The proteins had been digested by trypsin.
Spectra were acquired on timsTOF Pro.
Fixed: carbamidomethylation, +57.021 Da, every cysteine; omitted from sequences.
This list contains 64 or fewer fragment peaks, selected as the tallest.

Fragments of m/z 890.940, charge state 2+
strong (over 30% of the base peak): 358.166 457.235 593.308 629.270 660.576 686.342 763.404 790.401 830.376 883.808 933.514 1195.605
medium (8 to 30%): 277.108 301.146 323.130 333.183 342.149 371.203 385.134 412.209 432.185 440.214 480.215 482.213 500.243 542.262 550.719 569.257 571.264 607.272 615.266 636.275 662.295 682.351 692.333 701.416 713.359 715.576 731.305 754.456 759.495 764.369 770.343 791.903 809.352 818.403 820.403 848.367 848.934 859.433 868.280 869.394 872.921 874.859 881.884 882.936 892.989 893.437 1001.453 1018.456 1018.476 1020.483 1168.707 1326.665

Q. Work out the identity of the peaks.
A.
mz,ion
333.18,y(3) +ASR
480.22,y(4) +M(+15.99)
593.31,y(5) +L
763.40,y(7) +GL
933.51,y(9) +GL
1195.61,y(11) +DF
790.40,y(15)++
301.15,b(3) +SNV
358.17,b(4) +G
457.24,b(5) +V
848.37,b(8) +EDF
1018.48,b(10) +GL
440.21,b(5)-NH3
569.26,b(6)-NH3
830.38,b(8)-H2O
1001.45,b(10)-NH3

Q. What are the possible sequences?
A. SNVGVEDFGLGLLM(+15.99)ASR (high)